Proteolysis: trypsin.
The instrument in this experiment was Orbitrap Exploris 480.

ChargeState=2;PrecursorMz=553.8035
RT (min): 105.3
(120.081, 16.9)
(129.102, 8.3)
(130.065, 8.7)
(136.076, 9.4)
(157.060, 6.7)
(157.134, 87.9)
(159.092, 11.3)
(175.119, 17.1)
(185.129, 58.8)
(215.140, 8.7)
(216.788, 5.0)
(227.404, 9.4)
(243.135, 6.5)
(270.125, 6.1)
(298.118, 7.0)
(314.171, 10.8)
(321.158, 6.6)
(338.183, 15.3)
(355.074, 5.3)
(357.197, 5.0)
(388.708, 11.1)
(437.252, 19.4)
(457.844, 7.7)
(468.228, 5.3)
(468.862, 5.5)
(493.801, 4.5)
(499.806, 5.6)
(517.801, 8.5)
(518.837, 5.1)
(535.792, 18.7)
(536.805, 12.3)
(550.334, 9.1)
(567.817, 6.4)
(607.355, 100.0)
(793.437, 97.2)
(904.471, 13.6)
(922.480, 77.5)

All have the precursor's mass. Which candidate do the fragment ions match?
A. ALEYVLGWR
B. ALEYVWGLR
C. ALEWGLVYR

Best fit: C
Per candidate, the matched b and y ions number 5 for A, 5 for B and 9 for C.

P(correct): 99%
Fragment ions: 175.119 = y_1, 338.183 = y_2, 437.252 = y_3, 550.334 = y_4, 607.355 = y_5, 793.437 = y_6, 922.480 = y_7, 185.129 = b_2, 314.171 = b_3, 321.158 = y_2-NH3, 388.708 = y_6-NH3^2+, 904.471 = y_7-H2O, 157.134 = a_2, 215.140 = internal LE-CO, 243.135 = internal LE, 136.076 = imm. Y, 159.092 = imm. W